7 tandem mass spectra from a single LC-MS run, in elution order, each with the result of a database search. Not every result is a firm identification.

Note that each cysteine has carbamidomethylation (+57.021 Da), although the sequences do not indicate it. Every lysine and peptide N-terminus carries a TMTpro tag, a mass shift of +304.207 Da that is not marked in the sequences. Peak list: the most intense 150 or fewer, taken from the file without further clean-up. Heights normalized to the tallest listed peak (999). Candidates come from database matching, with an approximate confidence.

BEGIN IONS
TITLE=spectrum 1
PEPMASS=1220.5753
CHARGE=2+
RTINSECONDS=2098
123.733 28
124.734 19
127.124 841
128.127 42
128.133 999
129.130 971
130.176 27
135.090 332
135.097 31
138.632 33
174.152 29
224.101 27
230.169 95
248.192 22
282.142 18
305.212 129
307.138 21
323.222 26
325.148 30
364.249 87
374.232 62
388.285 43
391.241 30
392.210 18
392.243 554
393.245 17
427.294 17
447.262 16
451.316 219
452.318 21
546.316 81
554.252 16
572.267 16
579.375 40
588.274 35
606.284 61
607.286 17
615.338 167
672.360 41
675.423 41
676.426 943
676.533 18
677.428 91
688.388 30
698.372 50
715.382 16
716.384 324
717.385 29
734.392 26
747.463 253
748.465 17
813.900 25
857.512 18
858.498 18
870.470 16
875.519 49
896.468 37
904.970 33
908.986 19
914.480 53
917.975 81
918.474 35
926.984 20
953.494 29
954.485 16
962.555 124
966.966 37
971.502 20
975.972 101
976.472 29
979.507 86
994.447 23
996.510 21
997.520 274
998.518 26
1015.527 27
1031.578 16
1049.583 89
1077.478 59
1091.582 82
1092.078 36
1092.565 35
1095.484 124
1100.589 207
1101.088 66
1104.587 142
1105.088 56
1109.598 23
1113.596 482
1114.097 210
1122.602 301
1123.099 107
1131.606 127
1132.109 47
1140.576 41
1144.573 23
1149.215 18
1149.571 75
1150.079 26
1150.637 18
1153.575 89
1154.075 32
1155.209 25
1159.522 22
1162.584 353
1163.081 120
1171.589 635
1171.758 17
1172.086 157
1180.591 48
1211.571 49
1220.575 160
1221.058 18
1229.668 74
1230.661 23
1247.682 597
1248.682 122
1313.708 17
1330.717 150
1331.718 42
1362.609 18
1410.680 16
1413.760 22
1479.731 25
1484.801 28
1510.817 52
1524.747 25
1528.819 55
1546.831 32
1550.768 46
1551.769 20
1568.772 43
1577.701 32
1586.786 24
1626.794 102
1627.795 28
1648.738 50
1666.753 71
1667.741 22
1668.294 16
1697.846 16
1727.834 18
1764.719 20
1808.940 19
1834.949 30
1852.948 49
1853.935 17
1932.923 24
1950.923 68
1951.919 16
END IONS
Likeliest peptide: SPGS[Phospho]TPTT[Phospho]PTSSQAPQK
ID confidence: 0.70
Competing matches: SPGST[Phospho]PTT[Phospho]PTSSQAPQK - 0.30
Source protein: Nuclear pore complex protein Nup214 (NUP214, P35658); Neutral mass: 2439.136 Da
Peak identities for the first candidate: 451.316 y(1), 579.375 y(2), 676.426 y(3), 747.463 y(4), 875.519 y(5), 962.555 y(6), 1049.583 y(7), 1150.637 y(8), 1247.682 y(9), 1626.794 y(12), 813.900 y(12)^2+, 1727.834 y(13), 392.243 b(1), 546.316 b(3), 1764.719 b(14), 858.498 y(5)-NH3, 1031.578 y(7)-H2O, 1229.668 y(9)-H2O, 1330.717 y(10)-H3PO4, 1410.680 y(10)-H2O, 1528.819 y(12)-H3PO4, 1950.923 y(16)-H3PO4, 975.972 y(16)-H3PO4^2+, 615.338 b(4)-H3PO4, 716.384 b(5)-H3PO4, 914.480 b(7)-H3PO4, 994.447 b(7)-H2O, 1666.753 b(14)-H3PO4, 364.249 a(1), 1171.589 p-H3PO4^2+, 1211.571 p-H2O^2+, 1220.575 p^2+, 572.267 PTSSQA internal, 305.212 cleaved tag, 127.124 reporter ion, 128.127 reporter ion, 128.133 reporter ion, 129.130 reporter ion, 393.245 b(1) 13C, 452.318 y(1) 13C, 677.428 y(3) 13C, 717.385 b(5)-H3PO4 13C, 748.465 y(4) 13C, 976.472 y(16)-H3PO4^2+ 13C, 1172.086 p-H3PO4^2+ 13C, 1230.661 y(9)-H2O 13C, 1248.682 y(9) 13C, 1331.718 y(10)-H3PO4 13C, 1627.795 y(12) 13C, 1951.919 y(16)-H3PO4 13C

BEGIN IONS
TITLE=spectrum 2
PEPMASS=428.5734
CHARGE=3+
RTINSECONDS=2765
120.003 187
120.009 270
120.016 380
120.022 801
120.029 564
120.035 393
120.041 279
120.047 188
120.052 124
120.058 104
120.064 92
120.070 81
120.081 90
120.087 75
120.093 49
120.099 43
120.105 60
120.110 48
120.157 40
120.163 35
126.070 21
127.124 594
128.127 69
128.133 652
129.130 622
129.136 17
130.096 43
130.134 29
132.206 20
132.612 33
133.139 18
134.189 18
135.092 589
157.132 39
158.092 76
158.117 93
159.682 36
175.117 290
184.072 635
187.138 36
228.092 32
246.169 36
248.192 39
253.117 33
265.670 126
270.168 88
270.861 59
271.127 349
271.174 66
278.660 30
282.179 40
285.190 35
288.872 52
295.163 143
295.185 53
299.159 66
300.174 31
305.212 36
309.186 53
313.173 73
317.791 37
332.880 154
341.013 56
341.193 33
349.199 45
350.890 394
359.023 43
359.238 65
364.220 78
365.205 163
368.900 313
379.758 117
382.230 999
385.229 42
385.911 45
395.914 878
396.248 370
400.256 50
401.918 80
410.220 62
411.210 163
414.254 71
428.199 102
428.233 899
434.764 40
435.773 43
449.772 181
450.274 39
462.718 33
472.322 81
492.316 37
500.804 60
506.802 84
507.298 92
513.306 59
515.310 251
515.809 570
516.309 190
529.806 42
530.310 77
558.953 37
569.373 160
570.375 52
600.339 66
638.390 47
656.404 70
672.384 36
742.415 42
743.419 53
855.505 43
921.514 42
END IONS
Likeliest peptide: S[Phospho]RSPLAIR
ID confidence: 0.95
Competing matches: none found
PTMs: phosphorylation on S1; Neutral mass: 1282.698 Da
Peak identities: 175.117 y(1), 359.238 y(3), 472.322 y(4), 569.373 y(5), 285.190 y(5)^2+, 656.404 y(6), 158.092 y(1)-NH3, 271.174 y(2)-NH3, 638.390 y(6)-H2O, 265.670 b(2)-H3PO4^2+, 309.186 b(3)-H3PO4^2+, 414.254 b(5)-H3PO4^2+, 449.772 b(6)-H3PO4^2+, 395.914 p-H3PO4^3+, 305.212 cleaved tag, 127.124 reporter ion, 128.127 reporter ion, 128.133 reporter ion, 129.130 reporter ion, 129.136 reporter ion, 130.134 reporter ion, 133.139 reporter ion, 396.248 p-H3PO4^3+ 13C, 450.274 b(6)-H3PO4^2+ 13C, 570.375 y(5) 13C

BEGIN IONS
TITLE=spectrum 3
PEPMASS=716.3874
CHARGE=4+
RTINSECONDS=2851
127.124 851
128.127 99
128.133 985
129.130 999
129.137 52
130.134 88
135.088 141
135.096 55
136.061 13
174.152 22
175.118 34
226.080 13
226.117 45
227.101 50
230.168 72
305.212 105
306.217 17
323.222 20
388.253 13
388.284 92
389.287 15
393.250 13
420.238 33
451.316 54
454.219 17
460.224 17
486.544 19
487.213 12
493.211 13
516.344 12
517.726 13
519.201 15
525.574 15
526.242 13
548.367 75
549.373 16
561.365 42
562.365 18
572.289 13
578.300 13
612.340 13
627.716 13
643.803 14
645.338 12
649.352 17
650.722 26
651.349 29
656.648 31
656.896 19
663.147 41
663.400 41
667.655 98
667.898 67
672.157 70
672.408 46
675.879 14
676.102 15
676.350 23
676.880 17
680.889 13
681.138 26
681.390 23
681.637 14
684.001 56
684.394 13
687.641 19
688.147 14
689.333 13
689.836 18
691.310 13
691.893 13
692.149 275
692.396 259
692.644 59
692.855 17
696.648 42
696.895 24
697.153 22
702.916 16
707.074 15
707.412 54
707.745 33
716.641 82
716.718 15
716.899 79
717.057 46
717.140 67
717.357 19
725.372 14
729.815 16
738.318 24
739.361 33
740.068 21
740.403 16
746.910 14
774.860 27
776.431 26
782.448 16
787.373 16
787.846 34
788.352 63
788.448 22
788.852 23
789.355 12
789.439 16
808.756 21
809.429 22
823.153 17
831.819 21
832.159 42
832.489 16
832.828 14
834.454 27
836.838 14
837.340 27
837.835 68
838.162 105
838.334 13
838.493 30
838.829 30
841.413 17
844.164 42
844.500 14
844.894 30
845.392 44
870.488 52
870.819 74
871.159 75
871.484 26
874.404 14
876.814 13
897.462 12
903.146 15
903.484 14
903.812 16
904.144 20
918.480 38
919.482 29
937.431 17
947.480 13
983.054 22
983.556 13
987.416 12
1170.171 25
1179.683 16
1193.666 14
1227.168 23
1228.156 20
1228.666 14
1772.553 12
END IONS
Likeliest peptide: DQQLEPKKST[Phospho]S[Phospho]PK
ID confidence: 0.40
Competing matches: DQQLEPKKS[Phospho]TS[Phospho]PK - 0.40; DQQLEPKKS[Phospho]T[Phospho]SPK - 0.10
Neutral mass: 2861.520 Da
Peak identities for the first candidate: 451.316 y(1), 548.367 y(2), 420.238 b(1), 676.350 b(3), 789.439 b(4), 918.480 b(5), 691.893 p-H3PO4^4+, 305.212 cleaved tag, 127.124 reporter ion, 128.127 reporter ion, 128.133 reporter ion, 129.130 reporter ion, 129.137 reporter ion, 130.134 reporter ion, 306.217 cleaved tag 13C, 549.373 y(2) 13C, 919.482 b(5) 13C

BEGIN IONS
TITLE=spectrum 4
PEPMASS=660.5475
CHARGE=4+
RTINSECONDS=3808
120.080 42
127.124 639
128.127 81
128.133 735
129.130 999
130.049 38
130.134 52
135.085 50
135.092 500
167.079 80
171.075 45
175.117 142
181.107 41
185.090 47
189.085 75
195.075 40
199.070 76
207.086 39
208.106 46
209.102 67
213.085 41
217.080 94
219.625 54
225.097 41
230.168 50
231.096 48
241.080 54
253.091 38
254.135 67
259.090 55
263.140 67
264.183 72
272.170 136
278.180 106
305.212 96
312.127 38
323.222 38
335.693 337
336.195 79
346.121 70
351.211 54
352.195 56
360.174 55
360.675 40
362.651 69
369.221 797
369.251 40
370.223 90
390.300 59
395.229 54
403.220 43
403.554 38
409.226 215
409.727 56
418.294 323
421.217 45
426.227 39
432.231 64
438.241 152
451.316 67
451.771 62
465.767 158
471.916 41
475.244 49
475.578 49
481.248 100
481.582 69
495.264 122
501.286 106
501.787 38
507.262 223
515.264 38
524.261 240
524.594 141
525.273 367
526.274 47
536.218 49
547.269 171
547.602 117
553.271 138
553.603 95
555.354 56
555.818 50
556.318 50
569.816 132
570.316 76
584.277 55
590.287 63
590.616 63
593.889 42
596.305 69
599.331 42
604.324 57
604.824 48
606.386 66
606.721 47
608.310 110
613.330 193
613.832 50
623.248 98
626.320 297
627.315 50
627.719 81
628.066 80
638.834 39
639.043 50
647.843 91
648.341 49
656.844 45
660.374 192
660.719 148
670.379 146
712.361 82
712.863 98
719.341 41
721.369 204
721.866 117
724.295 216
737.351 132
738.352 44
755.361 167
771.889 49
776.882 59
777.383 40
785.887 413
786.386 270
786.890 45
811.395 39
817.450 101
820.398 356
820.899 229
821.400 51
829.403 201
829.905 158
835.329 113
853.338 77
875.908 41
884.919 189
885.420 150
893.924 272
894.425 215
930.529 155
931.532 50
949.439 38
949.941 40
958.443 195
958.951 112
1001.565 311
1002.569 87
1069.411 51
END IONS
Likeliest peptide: LHDFLAHSSEESEETSS[Phospho]PPR
ID confidence: 0.99
Competing matches: none found
PTMs: phosphorylation on S17; Neutral mass: 2638.161 Da
Peak identities: 175.117 y(1), 272.170 y(2), 369.221 y(3), 536.218 y(4), 623.248 y(5), 312.127 y(5)^2+, 724.295 y(6), 362.651 y(6)^2+, 853.338 y(7), 1069.411 y(9), 418.294 b(1), 555.354 b(2), 278.180 b(2)^2+, 670.379 b(3), 335.693 b(3)^2+, 817.450 b(4), 409.226 b(4)^2+, 930.529 b(5), 465.767 b(5)^2+, 1001.565 b(6), 501.286 b(6)^2+, 569.816 b(7)^2+, 613.330 b(8)^2+, 656.844 b(9)^2+, 721.369 b(10)^2+, 481.248 b(10)^3+, 785.887 b(11)^2+, 524.261 b(11)^3+, 829.403 b(12)^2+, 553.271 b(12)^3+, 893.924 b(13)^2+, 958.443 b(14)^2+, 351.211 y(3)-H2O, 352.195 y(3)-NH3, 219.625 y(4)-H3PO4^2+, 525.273 y(5)-H3PO4, 263.140 y(5)-H3PO4^2+, 626.320 y(6)-H3PO4, 755.361 y(7)-H3PO4, 835.329 y(7)-H2O, 604.324 b(8)-H2O^2+, 647.843 b(9)-H2O^2+, 712.361 b(10)-H2O^2+, 776.882 b(11)-H2O^2+, 820.398 b(12)-H2O^2+, 884.919 b(13)-H2O^2+, 949.439 b(14)-H2O^2+, 390.300 a(1), 171.075 TS-H2O internal, 181.107 AH-CO internal, 189.085 TS internal, 199.070 SE-H2O internal, 207.086 HS-H2O internal, 209.102 AH internal, 213.085 ET-H2O internal, 217.080 SE internal, 225.097 HS internal, 231.096 ET internal, 241.080 EE-H2O internal, 253.091 HD internal, 259.090 EE internal, 346.121 SEE internal, 120.080 imm F, 305.212 cleaved tag, 127.124 reporter ion, 128.127 reporter ion, 128.133 reporter ion, 129.130 reporter ion, 130.134 reporter ion, 336.195 b(3)^2+ 13C, 370.223 y(3) 13C, 409.727 b(4)^2+ 13C, 481.582 b(10)^3+ 13C, 501.787 b(6)^2+ 13C, 524.594 b(11)^3+ 13C, 526.274 y(5)-H3PO4 13C, 553.603 b(12)^3+ 13C, 570.316 b(7)^2+ 13C, 604.824 b(8)-H2O^2+ 13C, 613.832 b(8)^2+ 13C, 648.341 b(9)-H2O^2+ 13C, 712.863 b(10)-H2O^2+ 13C, 721.866 b(10)^2+ 13C, 777.383 b(11)-H2O^2+ 13C, 786.386 b(11)^2+ 13C, 786.890 b(11)^2+ 13C2, 820.899 b(12)-H2O^2+ 13C, 821.400 b(12)-H2O^2+ 13C2, 829.905 b(12)^2+ 13C, 885.420 b(13)-H2O^2+ 13C, 894.425 b(13)^2+ 13C, 931.532 b(5) 13C, 949.941 b(14)-H2O^2+ 13C, 958.951 b(14)^2+ 13C, 1002.569 b(6) 13C

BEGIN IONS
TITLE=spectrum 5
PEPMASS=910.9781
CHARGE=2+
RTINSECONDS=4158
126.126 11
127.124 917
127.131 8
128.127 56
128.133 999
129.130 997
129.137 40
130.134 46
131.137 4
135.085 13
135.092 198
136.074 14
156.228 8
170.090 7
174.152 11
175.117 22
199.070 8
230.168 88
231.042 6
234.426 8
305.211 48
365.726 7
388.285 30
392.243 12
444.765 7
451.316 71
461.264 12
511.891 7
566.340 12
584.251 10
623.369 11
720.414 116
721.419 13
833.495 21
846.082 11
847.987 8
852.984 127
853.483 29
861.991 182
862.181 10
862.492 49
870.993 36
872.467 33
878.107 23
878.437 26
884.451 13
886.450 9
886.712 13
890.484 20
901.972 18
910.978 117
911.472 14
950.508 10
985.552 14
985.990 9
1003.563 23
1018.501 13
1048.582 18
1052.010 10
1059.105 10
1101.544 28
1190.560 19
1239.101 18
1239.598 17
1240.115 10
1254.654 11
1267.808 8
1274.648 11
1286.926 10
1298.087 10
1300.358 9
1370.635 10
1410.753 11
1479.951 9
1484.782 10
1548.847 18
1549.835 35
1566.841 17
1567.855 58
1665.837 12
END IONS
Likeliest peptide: SS[Phospho]TLSQLPGDK
ID confidence: 0.75
Competing matches: SST[Phospho]LSQLPGDK - 0.20
Neutral mass: 1819.942 Da
Peak identities for the first candidate: 451.316 y(1), 566.340 y(2), 623.369 y(3), 720.414 y(4), 833.495 y(5), 1048.582 y(7), 392.243 b(1), 1101.544 b(7), 1370.635 b(10), 461.264 b(2)-H3PO4, 890.484 b(6)-H3PO4, 1003.563 b(7)-H3PO4, 861.991 p-H3PO4^2+, 901.972 p-H2O^2+, 910.978 p^2+, 305.211 cleaved tag, 126.126 reporter ion, 127.124 reporter ion, 127.131 reporter ion, 128.127 reporter ion, 128.133 reporter ion, 129.130 reporter ion, 129.137 reporter ion, 130.134 reporter ion, 131.137 reporter ion, 721.419 y(4) 13C, 862.492 p-H3PO4^2+ 13C, 911.472 p^2+ 13C

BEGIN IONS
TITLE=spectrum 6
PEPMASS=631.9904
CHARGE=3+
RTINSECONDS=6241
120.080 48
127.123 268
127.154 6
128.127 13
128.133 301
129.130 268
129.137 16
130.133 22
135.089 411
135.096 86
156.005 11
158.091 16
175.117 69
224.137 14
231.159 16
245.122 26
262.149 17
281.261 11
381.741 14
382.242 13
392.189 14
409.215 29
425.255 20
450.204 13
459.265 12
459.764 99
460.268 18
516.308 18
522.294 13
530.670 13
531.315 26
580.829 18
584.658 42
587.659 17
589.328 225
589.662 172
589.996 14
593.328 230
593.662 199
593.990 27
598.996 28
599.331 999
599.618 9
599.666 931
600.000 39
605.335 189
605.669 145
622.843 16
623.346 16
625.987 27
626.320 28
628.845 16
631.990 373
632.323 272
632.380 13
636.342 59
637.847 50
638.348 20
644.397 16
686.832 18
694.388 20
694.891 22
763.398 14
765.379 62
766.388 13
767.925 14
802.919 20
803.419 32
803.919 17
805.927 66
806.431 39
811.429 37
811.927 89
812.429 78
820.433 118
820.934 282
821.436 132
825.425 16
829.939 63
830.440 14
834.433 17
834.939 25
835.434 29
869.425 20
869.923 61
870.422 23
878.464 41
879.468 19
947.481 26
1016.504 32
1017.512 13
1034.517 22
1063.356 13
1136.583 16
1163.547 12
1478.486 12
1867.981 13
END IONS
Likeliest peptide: RSLTSS[Phospho]LENIFSR
ID confidence: 0.95
Competing matches: none found
PTMs: phosphorylation on S6; Neutral mass: 1892.949 Da
Peak identities: 175.117 y(1), 262.149 y(2), 409.215 y(3), 522.294 y(4), 636.342 y(5), 765.379 y(6), 878.464 y(7), 231.159 b(1)^2+, 381.741 b(4)^2+, 425.255 b(5)^2+, 1016.504 b(6), 686.832 b(9)^2+, 158.091 y(1)-NH3, 245.122 y(2)-NH3, 392.189 y(3)-NH3, 947.481 y(8)-H3PO4, 1034.517 y(9)-H3PO4, 531.315 b(2)-NH3, 644.397 b(3)-NH3, 459.764 b(6)-H3PO4^2+, 516.308 b(7)-H3PO4^2+, 580.829 b(8)-H3PO4^2+, 637.847 b(9)-H3PO4^2+, 694.388 b(10)-H3PO4^2+, 767.925 b(11)-H3PO4^2+, 811.429 b(12)-H3PO4^2+, 599.331 p-H3PO4^3+, 625.987 p-H2O^3+, 631.990 p^3+, 120.080 imm F, 127.123 reporter ion, 128.127 reporter ion, 128.133 reporter ion, 129.130 reporter ion, 129.137 reporter ion, 130.133 reporter ion, 382.242 b(4)^2+ 13C, 460.268 b(6)-H3PO4^2+ 13C, 599.666 p-H3PO4^3+ 13C, 600.000 p-H3PO4^3+ 13C2, 626.320 p-H2O^3+ 13C, 632.323 p^3+ 13C, 638.348 b(9)-H3PO4^2+ 13C, 694.891 b(10)-H3PO4^2+ 13C, 766.388 y(6) 13C, 879.468 y(7) 13C, 1017.512 b(6) 13C

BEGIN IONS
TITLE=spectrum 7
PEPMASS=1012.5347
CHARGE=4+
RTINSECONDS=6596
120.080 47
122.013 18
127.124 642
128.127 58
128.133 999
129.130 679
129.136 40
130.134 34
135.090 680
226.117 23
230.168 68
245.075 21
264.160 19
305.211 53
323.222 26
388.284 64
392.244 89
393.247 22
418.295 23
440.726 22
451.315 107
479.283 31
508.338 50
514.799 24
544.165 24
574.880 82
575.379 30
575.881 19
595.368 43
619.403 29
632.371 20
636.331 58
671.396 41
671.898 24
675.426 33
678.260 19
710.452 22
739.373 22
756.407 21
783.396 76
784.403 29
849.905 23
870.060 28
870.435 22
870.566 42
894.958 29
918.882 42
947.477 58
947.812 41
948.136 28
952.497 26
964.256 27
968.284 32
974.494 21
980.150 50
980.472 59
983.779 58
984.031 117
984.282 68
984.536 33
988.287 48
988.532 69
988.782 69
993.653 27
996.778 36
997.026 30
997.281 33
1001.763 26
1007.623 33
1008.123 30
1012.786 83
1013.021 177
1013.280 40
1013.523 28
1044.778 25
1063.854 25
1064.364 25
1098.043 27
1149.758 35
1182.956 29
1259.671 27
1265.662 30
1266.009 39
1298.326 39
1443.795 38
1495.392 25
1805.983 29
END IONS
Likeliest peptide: SPM[Oxidation]FPALGEAS[Phospho]SDDDLFQSAKPKPAK
ID confidence: 0.50
Competing matches: SPM[Oxidation]FPALGEASS[Phospho]DDDLFQSAKPKPAK - 0.40
Neutral mass: 4046.110 Da
Peak identities for the first candidate: 451.315 y(1), 619.403 y(3), 574.880 y(5)^2+, 870.060 y(8)^2+, 1007.623 y(10)^2+, 392.244 b(1), 636.331 b(3), 783.396 b(4), 120.080 imm F, 305.211 cleaved tag, 127.124 reporter ion, 128.127 reporter ion, 128.133 reporter ion, 129.130 reporter ion, 129.136 reporter ion, 130.134 reporter ion, 393.247 b(1) 13C, 575.379 y(5)^2+ 13C, 575.881 y(5)^2+ 13C2, 784.403 b(4) 13C, 870.566 y(8)^2+ 13C, 1008.123 y(10)^2+ 13C

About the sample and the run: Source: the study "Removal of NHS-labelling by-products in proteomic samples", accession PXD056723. Organisms in this study: Homo sapiens and Bos taurus. Sample details: strain: Expi293; material: cell line tryptic peptides; treatment: pooled quench conditions; extract: phosphopeptide enriched (Zr IMAC); pooled channels: Tris, hydroxylamine, methylamine quench. Enzymatic digestion was performed using trypsin. Run on Orbitrap Ascend, fragmented with HCD.